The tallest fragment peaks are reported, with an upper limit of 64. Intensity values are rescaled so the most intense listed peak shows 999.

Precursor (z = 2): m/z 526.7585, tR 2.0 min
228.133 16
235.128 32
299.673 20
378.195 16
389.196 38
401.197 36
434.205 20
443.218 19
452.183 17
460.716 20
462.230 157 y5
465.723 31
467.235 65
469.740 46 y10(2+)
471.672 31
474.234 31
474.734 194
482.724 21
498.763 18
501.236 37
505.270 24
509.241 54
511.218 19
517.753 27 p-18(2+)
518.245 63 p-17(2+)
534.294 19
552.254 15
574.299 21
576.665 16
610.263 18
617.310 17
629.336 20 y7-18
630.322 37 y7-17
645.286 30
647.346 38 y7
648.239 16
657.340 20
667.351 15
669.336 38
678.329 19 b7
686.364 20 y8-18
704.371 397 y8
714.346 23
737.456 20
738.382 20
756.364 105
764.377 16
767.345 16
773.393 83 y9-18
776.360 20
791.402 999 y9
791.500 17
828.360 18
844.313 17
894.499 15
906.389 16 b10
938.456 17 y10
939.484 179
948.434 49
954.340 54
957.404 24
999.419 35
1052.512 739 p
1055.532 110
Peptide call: NFSGGKSGGNK [very high]
PTMs: none
Error: -2.1 ppm
Explained intensity: 61%
Bond coverage: 7 of 10
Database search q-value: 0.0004

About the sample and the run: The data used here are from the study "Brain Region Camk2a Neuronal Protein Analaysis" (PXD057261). Sample source (organism): Mus musculus. Experimental condition: extract: BONCAT-labelled protein enrichment (DBCO beads). Enzyme: trypsin. MS instrument: timsTOF Pro.